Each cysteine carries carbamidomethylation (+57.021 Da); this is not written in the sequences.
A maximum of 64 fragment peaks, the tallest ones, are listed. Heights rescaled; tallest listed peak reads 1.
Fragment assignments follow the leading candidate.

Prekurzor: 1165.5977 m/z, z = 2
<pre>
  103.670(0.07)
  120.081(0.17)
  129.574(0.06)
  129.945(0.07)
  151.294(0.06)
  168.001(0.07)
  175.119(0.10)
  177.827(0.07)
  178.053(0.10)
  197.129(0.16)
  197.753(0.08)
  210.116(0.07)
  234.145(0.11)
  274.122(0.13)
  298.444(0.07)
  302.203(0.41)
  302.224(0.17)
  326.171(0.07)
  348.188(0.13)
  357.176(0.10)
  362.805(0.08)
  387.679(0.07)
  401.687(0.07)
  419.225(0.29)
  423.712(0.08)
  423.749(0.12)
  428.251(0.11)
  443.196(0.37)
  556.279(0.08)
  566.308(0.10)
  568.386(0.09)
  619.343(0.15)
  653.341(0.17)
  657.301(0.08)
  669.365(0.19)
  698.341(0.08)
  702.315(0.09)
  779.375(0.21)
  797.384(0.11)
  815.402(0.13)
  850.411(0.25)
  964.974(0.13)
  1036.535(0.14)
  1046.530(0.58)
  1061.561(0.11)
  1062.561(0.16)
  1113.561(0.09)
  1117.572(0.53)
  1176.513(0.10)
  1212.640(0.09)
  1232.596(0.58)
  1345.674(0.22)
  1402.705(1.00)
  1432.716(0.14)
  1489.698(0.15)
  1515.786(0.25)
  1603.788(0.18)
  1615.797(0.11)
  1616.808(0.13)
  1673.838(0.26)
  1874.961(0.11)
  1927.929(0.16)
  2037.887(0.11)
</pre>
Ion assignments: 234.145 y2; 348.188 y3; 419.225 y4; 619.343 y6; 779.375 y7; 850.411 y8; 1046.530 y10; 1117.572 y11; 1232.596 y12; 1345.674 y13; 1402.705 y14; 1515.786 y15; 1874.961 y18; 357.176 b4; 702.315 b7; 815.402 b8; 1062.561 y21-H2O 2+; 1113.561 y22-NH3 2+; 797.384 b8-H2O; 197.129 int. PV; 443.196 int. PVMD; 556.279 int. PVMDL; 669.365 int. PVMDLL
First choice: STAPVMDLLGLDAPVACSIANSK (confidence 0.99)
Modifications: only the fixed ones
Formula: C99H168N26O34S2
Mass error: +6.5 ppm
Intensity explained: 56%
Backbone bonds with an ion: 15 of 22
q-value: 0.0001
Taxon: Homo sapiens
Neutral mass: 2329.181 Da
Order not shown by the fragments: S1-P4, M6-D7, P14-V15, S18-I19, S22-K23

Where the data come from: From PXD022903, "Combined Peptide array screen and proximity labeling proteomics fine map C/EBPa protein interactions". The sample originates from Homo sapiens. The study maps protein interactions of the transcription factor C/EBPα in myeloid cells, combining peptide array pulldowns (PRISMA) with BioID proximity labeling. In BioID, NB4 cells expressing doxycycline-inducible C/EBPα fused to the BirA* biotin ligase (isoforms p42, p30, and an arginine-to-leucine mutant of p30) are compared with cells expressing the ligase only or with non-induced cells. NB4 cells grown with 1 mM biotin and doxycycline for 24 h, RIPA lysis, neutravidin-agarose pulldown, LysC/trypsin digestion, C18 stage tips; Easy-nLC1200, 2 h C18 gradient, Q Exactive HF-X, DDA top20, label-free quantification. Conditions of this sample: strain: NB4; material: cells; extract: neutravidin pulldown of biotinylated proteins; method: BioID, label-free DDA, Q Exactive HF-X. Proteolysis was carried out with trypsin. Fragmentation technique: HCD.